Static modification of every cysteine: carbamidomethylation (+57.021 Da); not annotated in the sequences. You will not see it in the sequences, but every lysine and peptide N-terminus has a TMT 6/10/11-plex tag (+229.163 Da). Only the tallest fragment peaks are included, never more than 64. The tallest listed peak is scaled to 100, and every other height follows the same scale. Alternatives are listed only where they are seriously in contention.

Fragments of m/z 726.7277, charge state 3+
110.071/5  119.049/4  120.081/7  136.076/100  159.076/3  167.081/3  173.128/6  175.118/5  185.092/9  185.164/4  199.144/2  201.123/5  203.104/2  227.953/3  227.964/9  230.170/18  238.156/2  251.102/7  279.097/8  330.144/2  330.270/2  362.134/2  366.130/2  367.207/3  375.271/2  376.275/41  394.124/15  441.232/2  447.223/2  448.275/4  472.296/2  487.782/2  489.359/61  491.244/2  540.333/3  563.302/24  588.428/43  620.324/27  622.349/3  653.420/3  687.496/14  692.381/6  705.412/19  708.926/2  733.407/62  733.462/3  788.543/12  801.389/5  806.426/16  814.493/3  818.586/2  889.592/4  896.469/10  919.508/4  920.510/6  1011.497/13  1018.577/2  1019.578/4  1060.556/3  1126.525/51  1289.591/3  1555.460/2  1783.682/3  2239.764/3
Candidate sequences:
* AFDGIYDDYTTVVIK: confident, 99%
Mods: only the fixed ones
Theoretical neutral mass: 2177.1662 Da
Precursor error: -2.3 ppm
Explained intensity: 81%
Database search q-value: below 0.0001
Protein match: DE-cadherin (shg, Q24298)
Position in protein: 598-612
Organism: Drosophila melanogaster
Observed mass: 2177.161 Da
Residues whose order the peaks leave open: A1-F2
Peaks accounted for: 376.275 (y1), 489.359 (y2), 588.428 (y3), 687.496 (y4), 788.543 (y5), 889.592 (y6), 448.275 (b2), 563.302 (b3), 620.324 (b4), 733.407 (b5), 896.469 (b6), 1011.497 (b7), 1126.525 (b8), 1289.591 (b9), 705.412 (a5), 173.128 (int TV-CO), 185.092 (int TT-H2O), 199.144 (int VV), 201.123 (int TV), 203.104 (int TT), 251.102 (int YD-CO), 279.097 (int YD), 394.124 (int YDD), 120.081 (imm(F)), 136.076 (imm(Y)), 230.170 (tag ion)

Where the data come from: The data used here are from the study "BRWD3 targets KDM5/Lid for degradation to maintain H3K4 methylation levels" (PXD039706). This sample is of Drosophila melanogaster origin. Recorded for this sample: material: embryos; time: 18-24 h after egg laying; extract: anti-HA immunoprecipitation; mixed conditions: BRWD3-HA IP and Oregon-R control IP, 3 replicates each. Digestion of the proteins employed trypsin. Mass spectrometer: Orbitrap Fusion. Fragmentation method: HCD.